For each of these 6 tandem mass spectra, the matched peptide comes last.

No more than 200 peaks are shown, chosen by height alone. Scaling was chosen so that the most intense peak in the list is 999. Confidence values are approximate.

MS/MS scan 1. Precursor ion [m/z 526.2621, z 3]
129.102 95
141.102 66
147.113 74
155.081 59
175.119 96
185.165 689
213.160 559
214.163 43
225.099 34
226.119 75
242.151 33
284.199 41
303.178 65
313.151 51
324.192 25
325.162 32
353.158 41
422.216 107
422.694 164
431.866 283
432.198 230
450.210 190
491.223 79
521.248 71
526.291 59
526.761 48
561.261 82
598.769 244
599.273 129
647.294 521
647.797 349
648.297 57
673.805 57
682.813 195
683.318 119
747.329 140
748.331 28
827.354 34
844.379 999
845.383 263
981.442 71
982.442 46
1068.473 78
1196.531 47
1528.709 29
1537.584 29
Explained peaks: 844.379 is y8, 185.165 is a2, 213.160 is b2, 647.294 is y13(2+), 647.797 is y13(2+) 13C, 431.866 is y13(3+), 845.383 is y8 13C, 598.769 is y12(2+), 432.198 is y13(3+) 13C, 682.813 is y14(2+), 450.210 is int(PGASH), 422.694 is y8(2+), 747.329 is y7, 599.273 is y12(2+) 13C, 683.318 is y14(2+) 13C, 175.119 is y1, 561.261 is y5, 491.223 is y9(2+), 1068.473 is y10, 226.119 is int(APG), 981.442 is y9, 303.178 is y3, 155.081 is int(PG), 673.805 is y14-H2O(2+), 648.297 is y13(2+) 13C2, 313.151 is int(PGAS), 1196.531 is y12, 982.442 is y9 13C, 214.163 is b2 13C, 284.199 is b3, 353.158 is int(GASH), 827.354 is y8-NH3, 225.099 is int(SH), 748.331 is y7 13C
Best candidate: VLAPGASHPGEEEGAR
Assignment confidence: confident, 99%
Precursor error: +0.2 ppm

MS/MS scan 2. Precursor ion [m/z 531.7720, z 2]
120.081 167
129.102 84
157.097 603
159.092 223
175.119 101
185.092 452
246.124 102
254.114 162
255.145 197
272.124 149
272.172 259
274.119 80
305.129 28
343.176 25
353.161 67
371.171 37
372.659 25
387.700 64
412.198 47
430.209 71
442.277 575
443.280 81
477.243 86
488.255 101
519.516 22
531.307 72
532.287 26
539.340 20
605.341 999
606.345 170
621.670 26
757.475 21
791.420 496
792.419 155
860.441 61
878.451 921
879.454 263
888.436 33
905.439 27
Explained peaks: 605.341 is y5, 878.451 is y7, 157.097 is a2, 442.277 is y4, 791.420 is y6, 185.092 is b2, 879.454 is y7 13C, 272.172 is y2, 159.092 is W immonium, 255.145 is y2-NH3, 606.345 is y5 13C, 254.114 is b3-H2O, 792.419 is y6 13C, 272.124 is b3, 246.124 is int(SW-CO), 488.255 is y8(2+), 175.119 is y1, 443.280 is y4 13C, 274.119 is int(SW), 353.161 is int(PSW-H2O), 387.700 is y6-NH3(2+), 860.441 is y7-H2O, 371.171 is int(PSW)
Best candidate: SPSWYGIPR
Assignment confidence: confident, 99%
Precursor error: +0.0 ppm

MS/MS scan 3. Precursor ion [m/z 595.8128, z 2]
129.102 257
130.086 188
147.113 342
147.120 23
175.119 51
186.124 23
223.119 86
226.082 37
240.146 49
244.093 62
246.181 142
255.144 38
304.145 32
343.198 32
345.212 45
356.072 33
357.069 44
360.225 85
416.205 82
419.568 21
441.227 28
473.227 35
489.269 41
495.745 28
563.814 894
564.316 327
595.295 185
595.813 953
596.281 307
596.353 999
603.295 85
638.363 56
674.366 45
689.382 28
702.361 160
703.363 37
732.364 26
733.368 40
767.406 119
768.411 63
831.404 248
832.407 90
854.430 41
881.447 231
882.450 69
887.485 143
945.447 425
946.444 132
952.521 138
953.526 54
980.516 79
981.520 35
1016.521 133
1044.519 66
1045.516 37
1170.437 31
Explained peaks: 595.813 is precursor(2+), 563.814 is precursor-CH4SO(2+), 945.447 is b8, 147.113 is y1, 564.316 is precursor-CH4SO(2+) 13C, 129.102 is y1-H2O, 831.404 is b7, 881.447 is b8-CH4SO, 130.086 is y1-NH3, 702.361 is b6, 887.485 is y8, 246.181 is y2, 1016.521 is a9, 946.444 is b8 13C, 767.406 is b7-CH4SO, 832.407 is b7 13C, 603.295 is b5, 360.225 is y3, 416.205 is b7(2+), 980.516 is b9-CH4SO, 882.450 is b8-CH4SO 13C, 1044.519 is b9, 768.411 is b7-CH4SO 13C, 244.093 is int(EN), 638.363 is b6-CH4SO, 240.146 is b2-CH4SO, 674.366 is a6, 489.269 is y4, 703.363 is b6 13C, 226.082 is int(EN-H2O), 1045.516 is b9 13C, 473.227 is b8(2+), 981.520 is b9-CH4SO 13C, 304.145 is b2, 343.198 is y3-NH3, 689.382 is y6
Best candidate: M[+15.9949]RPTTVENVK
Assignment confidence: confident, 99%
Precursor error: -1.2 ppm

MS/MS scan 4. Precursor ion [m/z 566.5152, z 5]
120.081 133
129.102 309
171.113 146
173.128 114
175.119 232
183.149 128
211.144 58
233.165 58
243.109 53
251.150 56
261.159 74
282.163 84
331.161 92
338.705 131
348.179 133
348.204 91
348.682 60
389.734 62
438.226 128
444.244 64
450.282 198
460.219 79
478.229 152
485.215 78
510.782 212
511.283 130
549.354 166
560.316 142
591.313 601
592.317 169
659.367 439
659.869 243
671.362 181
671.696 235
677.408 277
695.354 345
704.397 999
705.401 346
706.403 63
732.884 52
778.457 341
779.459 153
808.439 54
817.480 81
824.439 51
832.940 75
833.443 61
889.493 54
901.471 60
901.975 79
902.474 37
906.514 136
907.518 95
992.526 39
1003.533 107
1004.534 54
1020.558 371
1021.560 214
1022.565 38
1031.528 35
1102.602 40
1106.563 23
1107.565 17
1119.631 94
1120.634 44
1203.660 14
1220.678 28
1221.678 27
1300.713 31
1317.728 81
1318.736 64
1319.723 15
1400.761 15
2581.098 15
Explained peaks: 704.397 is b6, 591.313 is b5, 659.367 is y11(2+), 1020.558 is y8, 705.401 is b6 13C, 695.354 is int(PLHSLM[+15.9949]), 778.457 is y6, 677.408 is y5, 659.869 is y11(2+) 13C, 671.696 is y17(3+) 13C, 175.119 is y1, 1021.560 is y8 13C, 510.782 is y8(2+), 450.282 is y3, 671.362 is y17(3+), 592.317 is b5 13C, 549.354 is y4, 779.459 is y6 13C, 478.229 is b4, 560.316 is y9(2+), 906.514 is y7, 120.081 is F immonium, 511.283 is y8(2+) 13C, 183.149 is int(IP-CO), 1003.533 is y8-NH3, 907.518 is y7 13C, 1119.631 is y9, 331.161 is b3, 348.204 is int(PLH), 817.480 is b7, 1317.728 is y11, 901.975 is y15(2+) 13C, 460.219 is b4-H2O, 485.215 is int(HSLM[+15.9949]), 832.940 is y14(2+), 261.159 is int(FL), 1318.736 is y11 13C, 706.403 is b6 13C2, 389.734 is y6(2+), 833.443 is y14(2+) 13C, 901.471 is y15(2+), 233.165 is int(FL-CO), 211.144 is int(IP), 251.150 is int(LH), 1004.534 is y8-NH3 13C, 889.493 is y7-NH3, 243.109 is int(NQ), 732.884 is y12(2+), 1120.634 is y9 13C, 1102.602 is y9-NH3, 1022.565 is y8 13C2, 902.474 is y15(2+) 13C2, 1220.678 is y10, 1221.678 is y10 13C, 1400.761 is y12-CH4SO
Best candidate: SDKFLIIPLHSLM[+15.9949]PTVNQTQVFKR
Assignment confidence: confident, 99%
Precursor error: -0.8 ppm

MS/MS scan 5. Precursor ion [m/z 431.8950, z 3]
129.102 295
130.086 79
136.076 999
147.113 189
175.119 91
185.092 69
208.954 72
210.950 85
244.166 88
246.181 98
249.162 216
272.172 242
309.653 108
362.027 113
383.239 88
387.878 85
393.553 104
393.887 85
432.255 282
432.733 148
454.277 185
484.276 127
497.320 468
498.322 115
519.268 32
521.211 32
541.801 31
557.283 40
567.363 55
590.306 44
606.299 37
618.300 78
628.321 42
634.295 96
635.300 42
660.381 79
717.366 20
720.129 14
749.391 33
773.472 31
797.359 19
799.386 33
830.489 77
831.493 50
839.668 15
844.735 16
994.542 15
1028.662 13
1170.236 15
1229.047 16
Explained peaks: 136.076 is Y immonium, 497.320 is y4, 272.172 is y2, 249.162 is y4(2+), 484.276 is y8(2+), 498.322 is y4 13C, 393.553 is y10(3+), 634.295 is b6, 175.119 is y1, 383.239 is y3-NH3, 393.887 is y10(3+) 13C, 660.381 is y5, 830.489 is y7, 185.092 is a2, 831.493 is y7 13C, 635.300 is b6 13C, 606.299 is a6, 521.211 is b5, 519.268 is int(PNHGL), 773.472 is y6, 797.359 is b7
Best candidate: DPNHGLYPKPR
Assignment confidence: confident, 99%
Precursor error: +0.5 ppm

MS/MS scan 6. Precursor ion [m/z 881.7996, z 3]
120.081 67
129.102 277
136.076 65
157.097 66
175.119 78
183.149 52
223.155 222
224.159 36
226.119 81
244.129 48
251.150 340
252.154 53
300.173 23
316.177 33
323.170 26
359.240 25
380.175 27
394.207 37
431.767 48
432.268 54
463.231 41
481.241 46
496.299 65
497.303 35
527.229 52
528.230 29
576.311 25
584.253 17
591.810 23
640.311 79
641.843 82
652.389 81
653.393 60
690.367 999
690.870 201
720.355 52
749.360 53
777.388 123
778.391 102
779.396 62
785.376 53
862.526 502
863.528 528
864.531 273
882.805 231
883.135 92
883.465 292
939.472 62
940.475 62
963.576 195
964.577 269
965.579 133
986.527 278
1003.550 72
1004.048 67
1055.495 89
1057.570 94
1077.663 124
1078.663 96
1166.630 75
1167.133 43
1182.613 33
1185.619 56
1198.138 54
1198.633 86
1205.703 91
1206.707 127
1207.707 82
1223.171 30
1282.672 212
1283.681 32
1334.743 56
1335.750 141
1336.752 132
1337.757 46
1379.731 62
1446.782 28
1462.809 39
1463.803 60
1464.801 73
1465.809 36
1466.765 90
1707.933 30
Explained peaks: 863.528 is y8 13C, 862.526 is y8, 251.150 is b2, 864.531 is y8 13C2, 223.155 is a2, 963.576 is y9, 1206.707 is y11 13C, 1205.703 is y11, 1207.707 is y11 13C2, 652.389 is y6, 640.311 is b5, 175.119 is y1, 1464.801 is y13 13C2, 496.299 is y4, 653.393 is y6 13C, 1463.803 is y13 13C, 1334.743 is y12, 252.154 is b2 13C, 527.229 is b4, 431.767 is y8(2+), 463.231 is b4-CH4SO, 1462.809 is y13, 224.159 is a2 13C, 1465.809 is y13 13C3, 497.303 is y4 13C, 528.230 is b4 13C, 380.175 is b3-H2O, 576.311 is b5-CH4SO, 359.240 is y3
Best candidate: HLM[+15.9949]ELNALDKQEELTPLGVHLAR
Assignment confidence: confident, 99%
Precursor error: -3.0 ppm

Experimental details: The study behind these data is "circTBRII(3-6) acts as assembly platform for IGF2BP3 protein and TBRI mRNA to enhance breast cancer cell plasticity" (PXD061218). The biological material was derived from Homo sapiens. Sample conditions: strain: MDA-MB-231; material: cell lysate; extract: RNA pull-down with biotinylated antisense probe, on-bead tryptic digest. Peptides were produced with trypsin as the protease. How were the spectra acquired? On Orbitrap Exploris 480, using HCD.